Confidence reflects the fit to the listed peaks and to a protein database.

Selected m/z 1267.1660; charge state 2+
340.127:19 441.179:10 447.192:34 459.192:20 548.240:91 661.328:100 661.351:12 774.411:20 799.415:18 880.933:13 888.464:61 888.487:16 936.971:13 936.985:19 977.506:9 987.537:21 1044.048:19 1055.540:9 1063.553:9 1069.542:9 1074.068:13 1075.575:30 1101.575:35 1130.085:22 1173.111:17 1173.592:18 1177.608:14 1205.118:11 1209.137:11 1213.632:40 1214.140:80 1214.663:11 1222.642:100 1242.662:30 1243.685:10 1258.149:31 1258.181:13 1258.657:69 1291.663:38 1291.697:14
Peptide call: SPLVNLSEHLSNPASVNILTGGGSVA - 0.90
PTMs: none
Calculated mass: 2532.3184 Da
Mass error: -0.4 ppm
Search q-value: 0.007
Termini: one end was not made by the enzyme
Stretches of unproven order: S1-H9, L10-S11, P13-S15, L19-T20, G21-S24
Assigned peaks:
- y8, 661.351
- y9, 774.411
- y10, 888.487
- b18^2+, 936.985
- b9, 977.506
- y11, 987.537
- b20^2+, 1044.048
- b21-18^2+, 1063.553
- b24^2+, 1173.111
- b11, 1177.608
- b25-18^2+, 1213.632
- b25-17^2+, 1214.140
- y25-18^2+, 1214.663
- b25^2+, 1222.642
- y14, 1242.662
- y14 isotope, 1243.685
- prec-18^2+, 1258.149
- prec-17^2+, 1258.657
- b12, 1291.663

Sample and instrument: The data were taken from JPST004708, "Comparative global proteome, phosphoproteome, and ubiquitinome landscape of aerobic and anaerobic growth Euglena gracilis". Source species: Euglena gracilis. Sample details: strain: NIES-48; material: cells; treatment: anaerobic (sealed, dark, no shaking, 2 days); medium: nitrogen-free modified Cramer-Myers medium pH 3.5; extract: K-epsilon-GG ubiquitin remnant peptide enrichment; method: timsTOF HT, 60 min gradient, DDA. The proteins were cleaved with trypsin.